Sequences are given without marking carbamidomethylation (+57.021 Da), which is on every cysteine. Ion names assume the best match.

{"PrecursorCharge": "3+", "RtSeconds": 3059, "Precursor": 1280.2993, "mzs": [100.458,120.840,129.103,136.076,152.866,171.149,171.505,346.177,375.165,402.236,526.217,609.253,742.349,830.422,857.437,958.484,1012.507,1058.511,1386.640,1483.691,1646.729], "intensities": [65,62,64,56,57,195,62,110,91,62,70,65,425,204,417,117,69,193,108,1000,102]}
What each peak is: {"129.103": "y1-H2O", "136.076": "imm Y", "375.165": "internal PYN", "526.217": "internal PPDTD", "742.349": "y14 2+", "857.437": "y8", "958.484": "y9", "1058.511": "b10", "1386.640": "y13", "1483.691": "y14"}
Candidate: GLAEALQM[Oxidation]EVKPYNVYVTVAYPPDTDTPGLAEENK (prob. 0.60); alternatively other (prob. 0.40)

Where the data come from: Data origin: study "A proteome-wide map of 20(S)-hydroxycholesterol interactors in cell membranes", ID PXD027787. Species: Mus musculus. Sample details: strain: NIH3T3; material: cell lysate; extract: biotinylated 20(S)-hydroxycholesterol probe pulldown. Proteolysis: trypsin. The method of fragmentation was HCD.